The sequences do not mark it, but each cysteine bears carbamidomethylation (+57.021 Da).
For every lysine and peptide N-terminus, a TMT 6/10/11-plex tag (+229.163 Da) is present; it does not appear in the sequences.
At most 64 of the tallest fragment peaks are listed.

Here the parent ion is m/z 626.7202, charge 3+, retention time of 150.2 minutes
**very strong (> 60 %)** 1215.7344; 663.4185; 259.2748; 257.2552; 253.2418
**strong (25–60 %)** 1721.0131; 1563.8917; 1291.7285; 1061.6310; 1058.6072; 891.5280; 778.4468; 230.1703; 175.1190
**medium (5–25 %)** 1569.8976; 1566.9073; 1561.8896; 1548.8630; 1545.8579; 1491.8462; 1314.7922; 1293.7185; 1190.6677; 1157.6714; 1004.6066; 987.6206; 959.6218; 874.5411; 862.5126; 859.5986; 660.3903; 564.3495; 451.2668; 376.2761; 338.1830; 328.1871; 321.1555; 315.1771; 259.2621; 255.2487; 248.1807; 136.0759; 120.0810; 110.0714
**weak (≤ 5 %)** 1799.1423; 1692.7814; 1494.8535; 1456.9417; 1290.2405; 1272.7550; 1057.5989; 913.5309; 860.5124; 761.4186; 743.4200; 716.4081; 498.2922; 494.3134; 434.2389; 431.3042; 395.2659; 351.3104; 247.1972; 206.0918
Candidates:
#1 KTEGLIDVIIYR [99%]
Calculated mass: 1877.1392 Da; Precursor error: -0.2 ppm; Bonds covered: 11 of 11; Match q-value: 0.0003; Source protein: Heterogeneous nuclear ribonucleoprotein R (MGAL_10B033442, A0A8B6EPK5); Protein positions: 261-272; Order not fixed by the main ion series: none
Fragment matches: 175.1190 [y1] | 338.1830 [y2] | 451.2668 [y3] | 564.3495 [y4] | 663.4185 [y5] | 778.4468 [y6] | 891.5280 [y7] | 1004.6066 [y8] | 1061.6310 [y9] | 1190.6677 [y10] | 1291.7285 [y11] | 874.5411 [b4] | 987.6206 [b5] | 494.3134 [b5++] | 1215.7344 [b7] | 1314.7922 [b8] | 321.1555 [y2-NH3] | 434.2389 [y3-NH3] | 761.4186 [y6-NH3] | 959.6218 [a5] | 328.1871 [int. IDV] | 136.0759 [Imm-Y] | 230.1703 [tag ion]

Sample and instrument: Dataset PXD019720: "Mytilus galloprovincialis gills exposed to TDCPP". Species of origin: Mytilus galloprovincialis. Sample details: run type: fraction series; material: gills; mixed conditions: control, solvent control (acetone) and TDCPP 10 µg/L at 7 and 28 days; extract: high pH reversed-phase peptide fraction; fraction: fraction 6. Digested with trypsin. Instrument | LTQ Orbitrap Elite.